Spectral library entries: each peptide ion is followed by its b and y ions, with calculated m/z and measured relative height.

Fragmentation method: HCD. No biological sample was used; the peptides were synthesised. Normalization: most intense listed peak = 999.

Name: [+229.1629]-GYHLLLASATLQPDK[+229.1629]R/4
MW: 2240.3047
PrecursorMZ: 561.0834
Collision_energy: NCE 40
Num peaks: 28
175.119 170 y1
266.692 320 y2^2+
287.192 70 b1
294.161 849 b3^2+
350.703 400 b4^2+
372.732 50 y4^2+
407.245 70 b5^2+
436.761 30 y5^2+
450.255 589 b2
463.787 40 b6^2+
493.303 40 y6^2+
532.377 240 y2
543.827 90 y7^2+
579.346 70 y8^2+
587.314 999 b3
622.862 220 y9^2+
647.404 30 y3
658.380 360 y10^2+
700.398 150 b4
714.922 280 y11^2+
744.457 160 y4
771.464 90 y12^2+
813.482 50 b5
872.515 50 y5
985.599 60 y6
1086.647 80 y7
1244.716 30 y9
1315.753 30 y10

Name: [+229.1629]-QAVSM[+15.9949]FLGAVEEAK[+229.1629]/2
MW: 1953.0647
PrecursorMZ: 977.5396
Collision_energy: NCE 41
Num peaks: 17
358.229 839 b1
376.276 519 y1
429.266 999 b2
447.313 450 y2
528.334 599 b3
576.355 240 y3
615.366 470 b4
705.398 290 y4
762.402 90 b5
804.466 160 y5
875.504 130 y6
909.470 40 b6
932.525 340 y7
1045.609 210 y8
1079.576 30 b8
1192.677 90 y9
1249.681 100 b10

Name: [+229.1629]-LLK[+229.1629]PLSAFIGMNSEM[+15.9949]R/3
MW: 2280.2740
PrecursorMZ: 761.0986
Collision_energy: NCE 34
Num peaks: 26
175.119 270 y1
322.154 200 y2
343.254 300 b1
407.302 959 b3^2+
455.828 60 b4^2+
456.338 170 b2
512.370 360 b5^2+
555.886 440 b6^2+
591.405 569 b7^2+
652.272 40 y5
664.939 999 b8^2+
721.481 629 b9^2+
749.992 539 b10^2+
783.312 70 y6
813.596 110 b3
815.512 230 b11^2+
840.334 270 y7
872.533 160 b12^2+
916.049 140 b13^2+
953.418 80 y8
970.021 100 y15^2+
980.571 300 b14^2+
1100.486 50 y9
1171.523 50 y10
1258.555 60 y11
1468.692 90 y13

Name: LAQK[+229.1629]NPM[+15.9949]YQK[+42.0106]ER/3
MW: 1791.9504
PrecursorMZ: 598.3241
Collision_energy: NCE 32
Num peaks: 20
175.119 130 y1
185.128 100 b2
304.162 70 y2
313.187 60 b3
335.726 170 b4^2+
383.198 30 y5^2+
392.748 100 b5^2+
474.267 220 y3
505.242 999 y7^2+
514.792 50 b7^2+
602.326 270 y4
670.445 130 b4
740.893 140 y9^2+
765.389 579 y5
784.488 569 b5
804.922 50 y10^2+
840.440 40 y11^2+
912.424 110 y6
1009.477 300 y7
1123.520 60 y8

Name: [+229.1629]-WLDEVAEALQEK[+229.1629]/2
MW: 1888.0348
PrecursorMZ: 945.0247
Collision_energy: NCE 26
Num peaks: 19
376.276 519 y1
416.250 420 b1
505.318 250 y2
529.334 340 b2
633.377 310 y3
644.361 999 b3
746.461 220 y4
773.403 230 b4
817.498 340 y5
872.472 360 b5
1017.578 360 y7
1072.551 230 b7
1116.646 120 y8
1143.588 140 b8
1245.689 400 y9
1256.672 90 b9
1384.731 20 b10
1473.800 80 y11
1513.774 40 b11